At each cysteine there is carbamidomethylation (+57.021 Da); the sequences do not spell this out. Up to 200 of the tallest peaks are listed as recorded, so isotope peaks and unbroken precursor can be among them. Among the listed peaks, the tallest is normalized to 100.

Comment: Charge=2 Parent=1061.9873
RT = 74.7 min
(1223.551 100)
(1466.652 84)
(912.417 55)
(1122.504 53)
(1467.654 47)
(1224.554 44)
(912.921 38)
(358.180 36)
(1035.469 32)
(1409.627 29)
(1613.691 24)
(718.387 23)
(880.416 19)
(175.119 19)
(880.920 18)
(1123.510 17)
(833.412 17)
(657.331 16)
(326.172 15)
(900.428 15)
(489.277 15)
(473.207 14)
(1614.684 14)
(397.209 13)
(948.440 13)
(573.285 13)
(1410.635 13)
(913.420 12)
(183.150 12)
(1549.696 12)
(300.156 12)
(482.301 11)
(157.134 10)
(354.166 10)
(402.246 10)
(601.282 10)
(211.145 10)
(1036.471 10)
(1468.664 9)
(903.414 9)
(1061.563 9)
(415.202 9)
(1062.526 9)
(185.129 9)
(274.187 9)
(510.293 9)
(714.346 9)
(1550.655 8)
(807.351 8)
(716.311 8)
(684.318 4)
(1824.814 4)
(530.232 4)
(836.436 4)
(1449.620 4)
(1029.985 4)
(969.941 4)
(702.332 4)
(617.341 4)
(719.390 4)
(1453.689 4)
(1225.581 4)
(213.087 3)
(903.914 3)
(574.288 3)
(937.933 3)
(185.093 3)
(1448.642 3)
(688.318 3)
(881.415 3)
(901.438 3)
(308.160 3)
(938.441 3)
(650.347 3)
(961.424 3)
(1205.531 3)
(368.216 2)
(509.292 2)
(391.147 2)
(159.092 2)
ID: AIDPLM[Oxidation]GWTSSDDTQSQVR
Confidence: very strong, 99%
PTMs: oxidation on M6 | Mass error: -1.7 ppm | Share of listed intensity explained: 91% | Protein's organism: Paracoccus denitrificans | Precursor neutral mass: 2121.960 Da
Interpreted peaks:
| m/z | ion |
|---|---|
| 175.119 | y1 |
| 274.187 | y2 |
| 402.246 | y3 |
| 489.277 | y4 |
| 617.341 | y5 |
| 718.387 | y6 |
| 833.412 | y7 |
| 948.440 | y8 |
| 1035.469 | y9 |
| 1122.504 | y10 |
| 1223.551 | y11 |
| 1409.627 | y12 |
| 1466.652 | y13 |
| 1613.691 | y14 |
| 807.351 | y14^2 |
| 912.417 | y16^2 |
| 185.129 | b2 |
| 300.156 | b3 |
| 397.209 | b4 |
| 510.293 | b5 |
| 657.331 | b6 |
| 714.346 | b7 |
| 900.428 | b8 |
| 1205.531 | y11-H2O |
| 1448.642 | y13-H2O |
| 1449.620 | y13-NH3 |
| 1549.696 | y14-CH4SO |
| 880.416 | y16-CH4SO^2 |
| 903.414 | y16-H2O^2 |
| 961.424 | y17-NH3^2 |
| 836.436 | b8-CH4SO |
| 157.134 | a2 |
| 482.301 | a5 |
| 1029.985 | prec-CH4SO^2 |
| 183.150 | int PL-CO |
| 185.093 | int DP-CO |
| 211.145 | int PL |
| 213.087 | int DP |
| 326.172 | int IDP |
| 358.180 | int PLM[Oxidation] |
| 391.147 | int M[Oxidation]GW |
| 415.202 | int PLM[Oxidation]G |
| 473.207 | int DPLM[Oxidation] |
| 601.282 | int PLM[Oxidation]GW |
| 702.332 | int PLM[Oxidation]GWT |
| 159.092 | immonium W |
| 719.390 | y6 13C |
| 880.920 | y16-CH4SO^2 13C |
| 881.415 | y16-CH4SO^2 13C2 |
| 901.438 | b8 13C |
| 903.914 | y16-H2O^2 13C |
| 912.921 | y16^2 13C |
| 913.420 | y16^2 13C2 |
| 1036.471 | y9 13C |
| 1123.510 | y10 13C |
| 1224.554 | y11 13C |
| 1410.635 | y12 13C |
| 1467.654 | y13 13C |
| 1468.664 | y13 13C2 |
| 1614.684 | y14 13C |

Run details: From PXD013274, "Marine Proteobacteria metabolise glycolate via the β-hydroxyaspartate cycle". The sample under study is from Paracoccus denitrificans PD1222. The study asks how marine Proteobacteria assimilate glyoxylate derived from glycolate, and proposes the β-hydroxyaspartate cycle. The proteome of Paracoccus denitrificans grown on glycolate was compared with growth on succinate, with four replicate cultures per carbon source. The sample: strain: PD1222; material: cells; time: mid-exponential phase; extract: SDS lysate, tryptic peptides (SP3). Proteins were proteolysed with trypsin. Recorded on Q Exactive.